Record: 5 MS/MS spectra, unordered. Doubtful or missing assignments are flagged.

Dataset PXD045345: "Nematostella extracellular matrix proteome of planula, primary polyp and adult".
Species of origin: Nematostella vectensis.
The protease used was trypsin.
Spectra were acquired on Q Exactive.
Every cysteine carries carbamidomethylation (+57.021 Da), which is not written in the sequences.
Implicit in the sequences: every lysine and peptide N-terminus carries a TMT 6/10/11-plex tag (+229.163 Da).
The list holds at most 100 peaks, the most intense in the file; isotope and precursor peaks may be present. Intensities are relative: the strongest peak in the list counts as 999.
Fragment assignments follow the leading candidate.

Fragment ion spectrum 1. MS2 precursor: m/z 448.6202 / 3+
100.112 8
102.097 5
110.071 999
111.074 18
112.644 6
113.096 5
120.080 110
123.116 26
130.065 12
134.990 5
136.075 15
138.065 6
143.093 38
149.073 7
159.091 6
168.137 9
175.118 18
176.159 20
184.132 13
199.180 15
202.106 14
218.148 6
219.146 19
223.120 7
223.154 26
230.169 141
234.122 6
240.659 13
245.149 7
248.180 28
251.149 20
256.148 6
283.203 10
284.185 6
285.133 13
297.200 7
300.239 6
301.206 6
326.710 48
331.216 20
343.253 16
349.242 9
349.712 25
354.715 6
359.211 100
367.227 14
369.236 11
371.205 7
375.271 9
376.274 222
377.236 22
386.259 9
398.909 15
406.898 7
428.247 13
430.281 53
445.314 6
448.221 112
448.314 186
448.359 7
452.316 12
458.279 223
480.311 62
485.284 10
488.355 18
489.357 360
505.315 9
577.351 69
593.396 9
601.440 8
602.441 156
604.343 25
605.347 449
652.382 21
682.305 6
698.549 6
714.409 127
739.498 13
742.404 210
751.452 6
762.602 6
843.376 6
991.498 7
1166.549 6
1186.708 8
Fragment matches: 376.274 is y1 +K, 489.357 is y2 +L, 602.441 is y3 +L, 739.498 is y4 +H, 359.211 is b1 +E, 458.279 is b2 +V, 605.347 is b3 +F, 742.404 is b4 +H, 428.247 is b5(2+) +L, 331.216 is a1, 430.281 is a2, 577.351 is a3, 714.409 is a4, 223.154 is int. HL-CO, 251.149 is int. HL, 285.133 is int. FH, 110.071 is immonium H, 120.080 is immonium F, 230.169 is intact tag, 111.074 is immonium H+i
Leading candidate: EVFHLLK [0.90]
Monoisotopic mass: 1342.8379 Da | Error: +0.7 ppm | Backbone bonds with an ion: 6 of 6 | From protein: Inositol 1,4,5-trisphosphate receptor (NEMVEDRAFT_v1g244707, A7SEK1)

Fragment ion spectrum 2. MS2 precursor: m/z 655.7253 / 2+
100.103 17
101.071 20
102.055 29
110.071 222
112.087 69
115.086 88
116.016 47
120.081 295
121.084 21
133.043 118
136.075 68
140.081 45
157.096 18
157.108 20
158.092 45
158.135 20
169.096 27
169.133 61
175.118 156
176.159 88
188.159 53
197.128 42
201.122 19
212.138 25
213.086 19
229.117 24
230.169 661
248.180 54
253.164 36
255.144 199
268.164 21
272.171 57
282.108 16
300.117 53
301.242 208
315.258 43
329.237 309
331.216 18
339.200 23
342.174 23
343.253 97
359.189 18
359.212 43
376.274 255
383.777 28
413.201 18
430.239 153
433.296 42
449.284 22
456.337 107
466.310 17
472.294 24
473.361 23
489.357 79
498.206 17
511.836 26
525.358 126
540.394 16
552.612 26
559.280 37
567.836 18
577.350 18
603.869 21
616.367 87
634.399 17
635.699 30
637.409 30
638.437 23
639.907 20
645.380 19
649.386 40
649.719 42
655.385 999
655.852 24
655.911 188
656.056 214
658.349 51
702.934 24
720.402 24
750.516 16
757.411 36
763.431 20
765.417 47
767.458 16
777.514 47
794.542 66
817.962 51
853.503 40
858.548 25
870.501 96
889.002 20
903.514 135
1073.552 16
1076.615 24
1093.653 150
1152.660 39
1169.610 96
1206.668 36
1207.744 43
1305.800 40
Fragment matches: no ion series assigned
Leading candidate: no reliable match

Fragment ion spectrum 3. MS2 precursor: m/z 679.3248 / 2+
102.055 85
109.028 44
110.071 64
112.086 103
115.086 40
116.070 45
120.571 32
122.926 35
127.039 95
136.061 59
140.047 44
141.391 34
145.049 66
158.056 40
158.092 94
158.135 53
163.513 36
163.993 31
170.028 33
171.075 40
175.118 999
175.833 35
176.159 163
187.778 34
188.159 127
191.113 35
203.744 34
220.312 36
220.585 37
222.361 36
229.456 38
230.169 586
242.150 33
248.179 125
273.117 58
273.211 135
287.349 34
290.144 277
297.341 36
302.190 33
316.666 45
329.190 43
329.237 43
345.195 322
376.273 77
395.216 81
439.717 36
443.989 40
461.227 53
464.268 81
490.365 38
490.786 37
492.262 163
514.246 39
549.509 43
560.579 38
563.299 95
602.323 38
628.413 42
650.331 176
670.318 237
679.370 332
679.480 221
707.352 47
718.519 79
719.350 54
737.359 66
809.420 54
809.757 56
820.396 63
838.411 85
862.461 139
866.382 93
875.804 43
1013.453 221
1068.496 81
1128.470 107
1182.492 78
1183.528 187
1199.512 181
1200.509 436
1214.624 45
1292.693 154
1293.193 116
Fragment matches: 175.118 is y1 +R, 290.144 is y2 +D, 866.382 is y8, 1013.453 is y9 +F, 345.195 is b1 +D, 492.262 is b2 +F, 563.299 is b3 +A, 650.331 is b4 +S, 737.359 is b5 +S, 838.411 is b6 +T, 1068.496 is b8 +TE, 1183.528 is b9 +D, 158.092 is y1-NH3, 273.117 is y2-NH3, 719.350 is b5-H2O, 820.396 is b6-H2O, 464.268 is a2, 670.318 is precursor-H2O(2+), 102.055 is immonium E, 112.086 is immonium R-NH3, 230.169 is intact tag
Leading candidate: DFASSTTEDR [0.95]
Monoisotopic mass: 1356.6360 Da | Error: -0.7 ppm | Backbone bonds with an ion: 8 of 9 | From protein: Dynein axonemal heavy chain 7 (NEMVEDRAFT_v1g246369, A7SNG1)

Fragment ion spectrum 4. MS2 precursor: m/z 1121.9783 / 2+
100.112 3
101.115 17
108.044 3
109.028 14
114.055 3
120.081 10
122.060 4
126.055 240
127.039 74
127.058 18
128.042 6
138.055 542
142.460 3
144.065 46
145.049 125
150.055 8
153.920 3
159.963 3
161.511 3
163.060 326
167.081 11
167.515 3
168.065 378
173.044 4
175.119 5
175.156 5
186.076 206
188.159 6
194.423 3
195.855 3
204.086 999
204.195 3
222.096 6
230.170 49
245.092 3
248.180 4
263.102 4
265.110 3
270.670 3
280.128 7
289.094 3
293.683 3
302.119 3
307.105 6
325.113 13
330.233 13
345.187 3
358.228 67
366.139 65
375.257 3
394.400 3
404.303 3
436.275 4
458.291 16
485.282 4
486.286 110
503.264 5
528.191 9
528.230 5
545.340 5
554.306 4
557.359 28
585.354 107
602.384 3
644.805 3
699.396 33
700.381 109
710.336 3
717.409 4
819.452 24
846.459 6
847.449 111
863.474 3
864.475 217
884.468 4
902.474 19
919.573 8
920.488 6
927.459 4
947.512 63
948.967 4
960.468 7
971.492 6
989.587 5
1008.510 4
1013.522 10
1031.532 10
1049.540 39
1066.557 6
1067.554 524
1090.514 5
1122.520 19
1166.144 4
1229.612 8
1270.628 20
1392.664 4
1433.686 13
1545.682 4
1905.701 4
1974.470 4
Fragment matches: no ion series assigned
Leading candidate: not identified

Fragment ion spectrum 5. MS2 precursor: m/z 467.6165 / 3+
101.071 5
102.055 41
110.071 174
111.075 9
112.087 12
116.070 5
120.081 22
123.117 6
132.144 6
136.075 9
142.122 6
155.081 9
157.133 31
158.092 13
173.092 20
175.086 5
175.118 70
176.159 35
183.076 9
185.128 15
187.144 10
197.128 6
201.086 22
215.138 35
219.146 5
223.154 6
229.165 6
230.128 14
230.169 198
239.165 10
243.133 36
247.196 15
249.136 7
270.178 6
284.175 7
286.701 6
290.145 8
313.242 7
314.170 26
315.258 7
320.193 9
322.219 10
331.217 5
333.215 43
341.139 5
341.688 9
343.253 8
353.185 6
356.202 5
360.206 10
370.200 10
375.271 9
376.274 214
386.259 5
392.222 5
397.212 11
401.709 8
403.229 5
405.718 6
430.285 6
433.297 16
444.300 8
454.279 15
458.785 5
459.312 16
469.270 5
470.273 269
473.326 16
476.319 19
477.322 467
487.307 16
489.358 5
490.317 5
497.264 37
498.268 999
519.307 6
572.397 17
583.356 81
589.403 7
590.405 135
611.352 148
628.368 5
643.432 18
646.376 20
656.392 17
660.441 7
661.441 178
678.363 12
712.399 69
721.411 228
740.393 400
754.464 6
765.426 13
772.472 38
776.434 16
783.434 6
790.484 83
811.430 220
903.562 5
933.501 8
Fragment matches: 376.274 is y1 +K, 477.322 is y2 +T, 239.165 is y2(2+), 590.405 is y3 +L, 661.441 is y4 +A, 790.484 is y5 +E, 903.562 is y6 +I, 498.268 is b2 +MH, 611.352 is b3 +I, 740.393 is b4 +E, 811.430 is b5 +A, 459.312 is y2-H2O, 572.397 is y3-H2O, 286.701 is y3-H2O(2+), 643.432 is y4-H2O, 322.219 is y4-H2O(2+), 772.472 is y5-H2O, 397.212 is b5-H2O(2+), 333.215 is a1, 470.273 is a2, 583.356 is a3, 712.399 is a4, 783.434 is a5, 157.133 is int. AL-CO, 173.092 is int. EA-CO, 183.076 is int. EA-H2O, 185.128 is int. AL, 187.144 is int. LT-CO, 197.128 is int. LT-H2O, 201.086 is int. EA, 215.138 is int. LT, 243.133 is int. IE, 314.170 is int. IEA, 102.055 is immonium E, 110.071 is immonium H, 230.169 is intact tag, 111.075 is immonium H+i
Leading candidate: MHIEALTK [0.95]
Monoisotopic mass: 1399.8263 Da | Error: +1.0 ppm | Backbone bonds with an ion: 6 of 7 | From protein: Uncharacterized protein (NEMVEDRAFT_v1g219434, A7SYB2)